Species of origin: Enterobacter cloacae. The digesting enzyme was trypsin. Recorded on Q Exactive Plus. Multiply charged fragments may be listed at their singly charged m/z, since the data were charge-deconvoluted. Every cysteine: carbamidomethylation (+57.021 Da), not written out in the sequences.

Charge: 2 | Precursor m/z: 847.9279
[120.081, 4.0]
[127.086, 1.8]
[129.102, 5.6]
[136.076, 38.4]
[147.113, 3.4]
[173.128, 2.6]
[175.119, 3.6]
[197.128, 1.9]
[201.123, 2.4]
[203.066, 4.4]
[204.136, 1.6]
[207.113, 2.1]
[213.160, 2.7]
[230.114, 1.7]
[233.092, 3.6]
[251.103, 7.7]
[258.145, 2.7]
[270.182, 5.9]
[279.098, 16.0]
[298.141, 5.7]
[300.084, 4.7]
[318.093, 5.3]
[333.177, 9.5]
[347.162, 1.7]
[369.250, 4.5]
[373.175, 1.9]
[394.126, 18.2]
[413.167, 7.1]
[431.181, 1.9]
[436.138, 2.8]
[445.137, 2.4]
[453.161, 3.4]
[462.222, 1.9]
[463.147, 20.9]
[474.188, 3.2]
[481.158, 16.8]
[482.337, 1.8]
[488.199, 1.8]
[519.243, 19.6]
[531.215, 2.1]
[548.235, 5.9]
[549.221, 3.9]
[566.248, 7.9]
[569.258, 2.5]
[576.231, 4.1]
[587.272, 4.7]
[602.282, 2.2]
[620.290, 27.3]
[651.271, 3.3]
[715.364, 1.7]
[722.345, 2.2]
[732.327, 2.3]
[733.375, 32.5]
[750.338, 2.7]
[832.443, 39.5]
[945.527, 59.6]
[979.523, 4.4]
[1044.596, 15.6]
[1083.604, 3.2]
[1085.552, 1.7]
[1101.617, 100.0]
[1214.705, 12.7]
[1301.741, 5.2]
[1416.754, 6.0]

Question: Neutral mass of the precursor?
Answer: It comes to 1693.841 Da, via (m/z − 1.00728) × 2.

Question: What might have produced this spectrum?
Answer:
* YDDSIGVIVLTGEGEK - 99%

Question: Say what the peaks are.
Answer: {"y1-H2O": 129.102, "Y immonium": 136.076, "y1": 147.113, "SI-CO internal": 173.128, "SI internal": 201.123, "DS internal": 203.066, "VI internal": 213.160, "a2": 251.103, "y2-H2O": 258.145, "IGV internal": 270.182, "b2": 279.098, "DDS-H2O internal": 300.084, "DDS internal": 318.093, "y3": 333.177, "GVIV internal": 369.250, "DSIG internal": 373.175, "b3": 394.126, "DDSI internal": 431.181, "a4": 453.161, "y4": 462.222, "b4-H2O": 463.147, "b4": 481.158, "y5": 519.243, "b5-H2O": 576.231, "y6-H2O": 602.282, "y6": 620.290, "y7-H2O": 715.364, "b7-H2O": 732.327, "y7": 733.375, "b7": 750.338, "y8": 832.443, "y9": 945.527, "y10": 1044.596, "y11-H2O": 1083.604, "y11": 1101.617, "y12": 1214.705, "y13": 1301.741, "y14": 1416.754}

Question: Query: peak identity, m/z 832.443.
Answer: Identity of m/z 832.443: y8 - the last 8 residues (VLTGEGEK), charge 1+.

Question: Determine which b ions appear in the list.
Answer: b2, b3, b4 and b7.

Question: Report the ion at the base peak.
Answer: m/z 1101.617 is labelled y11, which refers to the last 11 residues (GVIVLTGEGEK), charge 1+.